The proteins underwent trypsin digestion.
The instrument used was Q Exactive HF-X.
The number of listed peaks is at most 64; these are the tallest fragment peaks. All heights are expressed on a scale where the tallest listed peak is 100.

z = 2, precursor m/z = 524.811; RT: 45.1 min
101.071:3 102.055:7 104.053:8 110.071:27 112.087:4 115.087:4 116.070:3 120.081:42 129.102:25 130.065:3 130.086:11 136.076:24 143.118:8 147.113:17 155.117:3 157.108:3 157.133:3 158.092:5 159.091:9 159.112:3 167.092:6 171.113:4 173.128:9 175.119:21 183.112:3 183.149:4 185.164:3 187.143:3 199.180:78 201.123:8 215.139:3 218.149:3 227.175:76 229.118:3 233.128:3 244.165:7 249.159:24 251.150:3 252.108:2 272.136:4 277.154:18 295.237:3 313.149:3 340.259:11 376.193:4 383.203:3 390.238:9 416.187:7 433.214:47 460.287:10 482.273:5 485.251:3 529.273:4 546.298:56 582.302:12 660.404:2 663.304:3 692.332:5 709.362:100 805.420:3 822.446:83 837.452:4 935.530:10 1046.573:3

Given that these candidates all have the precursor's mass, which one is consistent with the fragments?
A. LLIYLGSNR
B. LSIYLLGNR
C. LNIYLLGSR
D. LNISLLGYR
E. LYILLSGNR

A = LLIYLGSNR. Ion matches (b and y): 9 for A, 3 for B, 2 for C, 2 for D and 6 for E.

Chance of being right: 0.99
Peaks accounted for:
* 112.087 = imm R-NH3
* 136.076 = imm Y
* 143.118 = LG-CO internal
* 157.108 = y1-H2O
* 158.092 = y1-NH3
* 171.113 = LG internal
* 175.119 = y1
* 199.180 = a2
* 227.175 = b2
* 249.159 = IY-CO internal
* 272.136 = y2-NH3
* 277.154 = IY internal
* 340.259 = b3
* 376.193 = y3
* 390.238 = LIY internal
* 416.187 = y4-NH3
* 433.214 = y4
* 529.273 = y5-NH3
* 546.298 = y5
* 692.332 = y6-NH3
* 709.362 = y6
* 805.420 = y7-NH3
* 822.446 = y7
* 935.530 = y8